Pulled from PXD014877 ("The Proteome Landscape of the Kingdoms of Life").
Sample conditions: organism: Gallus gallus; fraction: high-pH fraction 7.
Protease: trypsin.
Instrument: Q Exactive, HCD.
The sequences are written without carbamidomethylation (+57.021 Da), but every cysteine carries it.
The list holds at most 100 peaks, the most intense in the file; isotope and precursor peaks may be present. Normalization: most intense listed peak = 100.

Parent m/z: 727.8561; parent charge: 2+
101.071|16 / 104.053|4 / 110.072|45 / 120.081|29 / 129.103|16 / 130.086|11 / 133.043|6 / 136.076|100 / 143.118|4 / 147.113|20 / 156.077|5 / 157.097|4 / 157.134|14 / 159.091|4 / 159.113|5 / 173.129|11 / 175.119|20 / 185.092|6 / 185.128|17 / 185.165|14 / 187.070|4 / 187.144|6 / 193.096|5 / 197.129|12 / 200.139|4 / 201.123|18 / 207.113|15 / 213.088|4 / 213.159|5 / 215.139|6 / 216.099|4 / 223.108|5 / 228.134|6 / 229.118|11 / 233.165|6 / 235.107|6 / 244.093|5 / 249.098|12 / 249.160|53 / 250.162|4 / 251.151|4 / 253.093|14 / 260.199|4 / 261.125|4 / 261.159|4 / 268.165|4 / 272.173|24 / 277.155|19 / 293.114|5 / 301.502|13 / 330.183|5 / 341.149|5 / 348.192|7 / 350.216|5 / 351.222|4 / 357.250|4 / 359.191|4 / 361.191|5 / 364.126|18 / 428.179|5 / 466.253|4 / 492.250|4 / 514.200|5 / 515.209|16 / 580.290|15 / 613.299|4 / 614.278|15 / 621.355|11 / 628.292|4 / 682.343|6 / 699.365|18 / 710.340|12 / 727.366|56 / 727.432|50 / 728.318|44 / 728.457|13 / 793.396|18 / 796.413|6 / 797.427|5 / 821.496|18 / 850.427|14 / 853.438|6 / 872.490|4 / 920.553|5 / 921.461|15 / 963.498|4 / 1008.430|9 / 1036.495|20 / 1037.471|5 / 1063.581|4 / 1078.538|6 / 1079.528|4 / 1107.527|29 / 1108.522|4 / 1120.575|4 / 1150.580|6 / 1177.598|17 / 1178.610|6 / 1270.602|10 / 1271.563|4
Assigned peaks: Y immonium (136.076); y9 (1107.527); F immonium (120.081); y1 (175.119); y8 (1036.495); y6 (793.396); b2 (185.128); Q immonium (101.071); y7 (921.461); a2 (157.134); y4 (621.355); y10 (1270.602); b3 (348.192); b3-H2O (330.183); y2 (361.191); W immonium (159.091); y9 M+1 (1108.522)
Ranking:
1) LAYADQGDFLWR (prob. 0.99)
Monoisotopic mass: 1453.6990 Da
Mass error: -0.9 ppm
Explained intensity: 27%
Source protein: Regulator of microtubule dynamics protein 3 (RMDN3, A0A8V0ZZC4)
Organism: Gallus gallus
Order not shown by the fragments: L1-A2, G7-D8, F9-L10